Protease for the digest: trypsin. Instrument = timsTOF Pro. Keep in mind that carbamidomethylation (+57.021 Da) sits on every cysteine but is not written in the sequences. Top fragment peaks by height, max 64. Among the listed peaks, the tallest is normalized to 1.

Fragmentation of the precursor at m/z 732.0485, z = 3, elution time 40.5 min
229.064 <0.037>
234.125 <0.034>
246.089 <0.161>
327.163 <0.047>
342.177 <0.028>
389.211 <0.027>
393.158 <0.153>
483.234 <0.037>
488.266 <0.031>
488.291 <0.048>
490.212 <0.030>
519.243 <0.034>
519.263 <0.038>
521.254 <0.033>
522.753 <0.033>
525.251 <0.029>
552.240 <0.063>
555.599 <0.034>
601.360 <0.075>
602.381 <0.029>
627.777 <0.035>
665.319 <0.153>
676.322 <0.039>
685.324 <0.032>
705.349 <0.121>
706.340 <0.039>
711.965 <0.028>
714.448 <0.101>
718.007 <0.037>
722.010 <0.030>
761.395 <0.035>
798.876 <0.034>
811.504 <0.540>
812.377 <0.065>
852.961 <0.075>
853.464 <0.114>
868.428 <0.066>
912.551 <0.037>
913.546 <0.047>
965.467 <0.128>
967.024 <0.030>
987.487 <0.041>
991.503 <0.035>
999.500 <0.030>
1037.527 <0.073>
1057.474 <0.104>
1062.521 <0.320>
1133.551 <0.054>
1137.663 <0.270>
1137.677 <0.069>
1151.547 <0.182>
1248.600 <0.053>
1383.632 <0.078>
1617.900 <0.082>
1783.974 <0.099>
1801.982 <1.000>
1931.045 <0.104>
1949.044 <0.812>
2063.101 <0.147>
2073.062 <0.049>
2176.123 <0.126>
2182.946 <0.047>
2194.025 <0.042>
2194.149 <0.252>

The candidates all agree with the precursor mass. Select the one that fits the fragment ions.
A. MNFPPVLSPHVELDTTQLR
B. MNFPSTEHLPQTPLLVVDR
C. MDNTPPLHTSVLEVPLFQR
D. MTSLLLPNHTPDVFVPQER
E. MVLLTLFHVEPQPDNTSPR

Choose B, MNFPSTEHLPQTPLLVVDR. Matched b and y ions: 8 for A, 17 for B, 1 for C, 1 for D and 1 for E.

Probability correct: 99%
Labelled peaks: 389.211 y3+; 488.291 y4+; 601.360 y5+; 714.448 y6+; 811.504 y7+; 912.551 y8+; 1137.663 y10+; 1617.900 y14+; 852.961 y15++; 1801.982 y16+; 1949.044 y17+; 2063.101 y18+; 246.089 b2+; 393.158 b3+; 490.212 b4+; 1057.474 b9+; 1383.632 b12+; 1783.974 y16-H2O+; 1931.045 y17-H2O+; 229.064 b2-NH3+; 327.163 internal PQT; 552.240 internal PSTEH; 665.319 internal PSTEHL; 853.464 y15++ M+1